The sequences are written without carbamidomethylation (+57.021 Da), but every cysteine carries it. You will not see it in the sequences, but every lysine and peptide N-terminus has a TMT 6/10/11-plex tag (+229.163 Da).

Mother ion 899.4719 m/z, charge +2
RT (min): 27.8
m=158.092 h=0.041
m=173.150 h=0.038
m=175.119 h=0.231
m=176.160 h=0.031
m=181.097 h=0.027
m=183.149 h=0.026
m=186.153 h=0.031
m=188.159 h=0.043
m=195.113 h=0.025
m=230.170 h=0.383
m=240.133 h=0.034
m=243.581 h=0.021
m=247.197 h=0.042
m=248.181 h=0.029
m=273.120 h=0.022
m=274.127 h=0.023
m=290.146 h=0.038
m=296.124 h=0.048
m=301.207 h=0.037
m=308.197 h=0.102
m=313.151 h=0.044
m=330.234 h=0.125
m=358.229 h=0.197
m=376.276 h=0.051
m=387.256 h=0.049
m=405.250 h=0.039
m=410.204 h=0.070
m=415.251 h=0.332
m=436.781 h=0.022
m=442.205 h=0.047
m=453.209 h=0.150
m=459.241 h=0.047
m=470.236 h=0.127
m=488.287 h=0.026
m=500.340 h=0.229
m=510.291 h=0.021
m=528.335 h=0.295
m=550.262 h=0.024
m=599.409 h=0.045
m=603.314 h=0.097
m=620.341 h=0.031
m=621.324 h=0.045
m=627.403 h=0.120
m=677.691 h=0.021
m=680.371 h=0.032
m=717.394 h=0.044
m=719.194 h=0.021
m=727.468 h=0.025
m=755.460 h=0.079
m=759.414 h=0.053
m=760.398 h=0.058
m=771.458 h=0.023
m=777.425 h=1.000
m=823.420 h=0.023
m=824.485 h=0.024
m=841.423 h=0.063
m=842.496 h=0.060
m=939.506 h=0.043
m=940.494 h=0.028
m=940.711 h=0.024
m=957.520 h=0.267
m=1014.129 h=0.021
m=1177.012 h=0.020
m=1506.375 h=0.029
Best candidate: QGIVQSDPPIPM(ox)DR [99%]
Modifications: oxidation on M12; Calculated monoisotopic mass: 1796.9294 Da; Intensity explained: 74%; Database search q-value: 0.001; Observed mass: 1796.929 Da
What each peak is: 777.425 is y7-CH4SO, 230.170 is whole tag, 415.251 is b2, 528.335 is b3, 957.520 is b7, 175.119 is y1, 500.340 is a3, 358.229 is b1, 470.236 is y4-CH4SO, 330.234 is a1, 627.403 is b4, 308.197 is int PPI, 755.460 is b5, 841.423 is y7, 842.496 is b6, 387.256 is a2, 599.409 is a4, 939.506 is b7-H2O, 158.092 is y1-NH3, 405.250 is int PPIP, 290.146 is y2, 680.371 is y6-CH4SO, 940.494 is b7-NH3, 195.113 is int PP, 727.468 is a5, 824.485 is b6-H2O, 823.420 is y7-H2O, 273.120 is y2-NH3

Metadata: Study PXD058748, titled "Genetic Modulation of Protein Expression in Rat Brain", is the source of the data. The sample was obtained from Rattus norvegicus. Experimental condition: material: whole brain. Proteolysis was carried out with trypsin. Mass spectrometer Orbitrap Fusion, fragmentation HCD.